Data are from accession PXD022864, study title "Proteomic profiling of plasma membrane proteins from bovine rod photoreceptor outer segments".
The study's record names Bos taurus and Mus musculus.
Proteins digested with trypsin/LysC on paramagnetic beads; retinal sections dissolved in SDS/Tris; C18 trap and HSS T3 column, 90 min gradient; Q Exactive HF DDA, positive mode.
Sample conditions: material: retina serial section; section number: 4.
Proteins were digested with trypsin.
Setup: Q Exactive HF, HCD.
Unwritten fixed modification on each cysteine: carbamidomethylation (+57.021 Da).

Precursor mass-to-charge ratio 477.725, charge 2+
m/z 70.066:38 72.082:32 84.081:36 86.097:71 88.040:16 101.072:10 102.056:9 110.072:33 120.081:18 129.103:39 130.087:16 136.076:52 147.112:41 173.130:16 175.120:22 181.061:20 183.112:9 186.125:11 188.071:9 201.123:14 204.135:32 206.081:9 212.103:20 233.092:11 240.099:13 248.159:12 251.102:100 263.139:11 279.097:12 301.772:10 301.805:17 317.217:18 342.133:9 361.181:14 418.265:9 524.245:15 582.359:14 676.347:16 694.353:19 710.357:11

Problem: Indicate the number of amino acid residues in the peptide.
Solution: 8 amino acid residues.

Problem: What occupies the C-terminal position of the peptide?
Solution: That is lysine (K).

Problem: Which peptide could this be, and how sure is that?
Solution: DYEETIGK - 0.99

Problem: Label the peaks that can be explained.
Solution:
K-17 immonium: 84.081
L/I immonium: 86.097
a1: 88.040
E immonium: 102.056
y1-18: 129.103
y1-17: 130.087
Y immonium: 136.076
y1: 147.112
y2-18: 186.125
y4-17^2: 201.123
y2: 204.135
a2: 251.102
b2: 279.097
y3: 317.217
y4: 418.265
y6: 676.347